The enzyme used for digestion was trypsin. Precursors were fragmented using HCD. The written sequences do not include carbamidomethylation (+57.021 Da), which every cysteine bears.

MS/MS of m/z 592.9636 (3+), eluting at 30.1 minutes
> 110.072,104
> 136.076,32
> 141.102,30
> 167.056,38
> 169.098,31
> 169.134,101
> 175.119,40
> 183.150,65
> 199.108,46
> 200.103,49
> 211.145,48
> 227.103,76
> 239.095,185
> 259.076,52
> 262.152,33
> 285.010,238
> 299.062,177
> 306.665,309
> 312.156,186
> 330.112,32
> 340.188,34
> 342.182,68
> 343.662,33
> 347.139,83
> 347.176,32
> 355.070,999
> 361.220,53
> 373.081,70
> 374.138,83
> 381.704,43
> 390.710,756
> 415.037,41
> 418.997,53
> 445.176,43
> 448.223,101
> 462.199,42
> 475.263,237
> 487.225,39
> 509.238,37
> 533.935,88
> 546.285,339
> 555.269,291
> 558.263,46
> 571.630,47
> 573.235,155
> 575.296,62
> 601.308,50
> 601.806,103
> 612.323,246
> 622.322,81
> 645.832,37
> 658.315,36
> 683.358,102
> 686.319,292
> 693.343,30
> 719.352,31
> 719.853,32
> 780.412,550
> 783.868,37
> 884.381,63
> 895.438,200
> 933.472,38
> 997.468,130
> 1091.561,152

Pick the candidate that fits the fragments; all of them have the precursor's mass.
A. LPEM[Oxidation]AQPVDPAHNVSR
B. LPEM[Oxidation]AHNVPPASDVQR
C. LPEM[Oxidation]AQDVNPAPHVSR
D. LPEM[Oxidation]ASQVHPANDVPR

Option A.

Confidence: 0.99
Explained peaks: imm H 110.07 | PA-CO internal 141.10 | PA internal 169.10 | y1 175.12 | a2 183.15 | PE-CO internal 199.11 | AQ internal 200.10 | b2 211.15 | PE internal 227.10 | y2 262.15 | y5^2 306.67 | PVD internal 312.16 | b3 340.19 | y6^2 342.18 | M[Oxidation]AQ internal 347.14 | y3 361.22 | PEM[Oxidation] internal 374.14 | y7-H2O^2 381.70 | y7^2 390.71 | PEM[Oxidation]A internal 445.18 | y8^2 448.22 | y4 475.26 | b4 487.23 | y10^2 546.29 | y15^3 555.27 | b5 558.26 | precursor-CH4SO^3 571.63 | PEM[Oxidation]AQ internal 573.24 | y11-H2O^2 601.31 | y11-NH3^2 601.81 | y5 612.32 | b6-CH4SO 622.32 | y12^2 645.83 | y6 683.36 | b6 686.32 | y13^2 719.35 | y13^2 M+1 719.85 | y7 780.41 | y14^2 783.87 | y8 895.44 | b9-CH4SO 933.47 | b9 997.47 | y10 1091.56